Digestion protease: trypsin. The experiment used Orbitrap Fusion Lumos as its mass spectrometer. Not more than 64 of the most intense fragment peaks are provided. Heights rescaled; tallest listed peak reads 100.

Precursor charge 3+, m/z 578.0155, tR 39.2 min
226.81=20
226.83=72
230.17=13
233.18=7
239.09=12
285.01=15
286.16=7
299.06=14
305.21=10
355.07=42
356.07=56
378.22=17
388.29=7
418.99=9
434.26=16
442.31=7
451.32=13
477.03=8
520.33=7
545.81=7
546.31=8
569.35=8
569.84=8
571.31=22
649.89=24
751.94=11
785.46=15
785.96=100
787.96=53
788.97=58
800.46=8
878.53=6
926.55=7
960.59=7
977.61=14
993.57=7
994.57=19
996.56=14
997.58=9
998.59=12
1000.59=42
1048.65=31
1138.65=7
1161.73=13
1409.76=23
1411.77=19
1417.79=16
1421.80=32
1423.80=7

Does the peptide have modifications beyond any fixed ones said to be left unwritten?
Yep: a TMTpro tag on the N-terminus and a TMTpro tag on K9.

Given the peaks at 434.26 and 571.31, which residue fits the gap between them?
Subtraction gives 137.05, which matches the residue mass of histidine (H) (137.06).

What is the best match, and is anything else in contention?
[+304.2071]-EHIAVAEAK[+304.2071]R
Conf.: 98%

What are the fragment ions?
| m/z | ion |
|---|---|
| 286.16 | b2²⁺ |
| 305.21 | tag ion |
| 378.22 | b4²⁺ |
| 434.26 | b1 |
| 571.31 | b2 |
| 649.89 | y9²⁺ |
| 878.53 | y5 |
| 960.59 | y6-NH3 |
| 977.61 | y6 |
| 1048.65 | y7 |
| 1161.73 | y8 |

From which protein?
Small ribosomal subunit protein uS2 (rpsB, Q6MGY6), residues 169 to 178.

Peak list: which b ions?
b1, b2 and b4.

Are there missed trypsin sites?
It contains 1, located after K9.